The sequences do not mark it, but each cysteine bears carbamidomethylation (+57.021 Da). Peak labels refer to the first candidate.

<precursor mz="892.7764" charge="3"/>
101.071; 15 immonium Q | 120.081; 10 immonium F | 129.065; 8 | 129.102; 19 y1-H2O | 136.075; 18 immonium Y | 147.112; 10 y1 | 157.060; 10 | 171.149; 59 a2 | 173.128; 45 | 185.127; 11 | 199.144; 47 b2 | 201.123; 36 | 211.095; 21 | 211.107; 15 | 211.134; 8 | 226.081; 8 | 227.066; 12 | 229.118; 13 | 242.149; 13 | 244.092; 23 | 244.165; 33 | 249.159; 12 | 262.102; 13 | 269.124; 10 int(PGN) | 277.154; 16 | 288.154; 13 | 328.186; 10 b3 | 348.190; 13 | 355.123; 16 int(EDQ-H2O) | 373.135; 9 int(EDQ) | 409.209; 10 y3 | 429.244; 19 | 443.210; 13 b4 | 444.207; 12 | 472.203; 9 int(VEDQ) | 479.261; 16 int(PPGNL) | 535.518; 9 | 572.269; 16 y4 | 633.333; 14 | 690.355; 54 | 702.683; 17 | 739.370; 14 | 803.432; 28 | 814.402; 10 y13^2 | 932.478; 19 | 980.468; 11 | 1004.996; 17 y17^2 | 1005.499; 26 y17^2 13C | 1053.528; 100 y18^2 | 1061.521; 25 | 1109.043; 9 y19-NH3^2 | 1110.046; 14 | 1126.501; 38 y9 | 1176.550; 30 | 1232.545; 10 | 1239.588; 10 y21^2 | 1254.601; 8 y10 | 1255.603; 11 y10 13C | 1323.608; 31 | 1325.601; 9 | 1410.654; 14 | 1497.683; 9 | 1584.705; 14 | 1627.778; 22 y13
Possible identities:
  VVEDQPPGNLPYLKPDDVQYFDK: 99%
PTMs: none
Elemental formula: C123H182N28O39
Share of listed intensity explained: 44%
Backbone bonds with an ion: 11 of 22
Source protein: Splicing factor 3B subunit 1 (LOC116293217, A0A6P8HJB8)
Measured neutral mass: 2675.307 Da
Order not fixed by the main ion series: P7-L10, P11-L13, P15-Q19, F21-D22

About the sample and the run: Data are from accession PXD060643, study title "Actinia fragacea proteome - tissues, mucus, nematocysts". The material is from Actinia fragacea. Sample details: material: nematocysts; extract: SDT buffer protein extract, trypsin digest. The peptides result from digestion with trypsin. Note that the instrument was Q Exactive HF.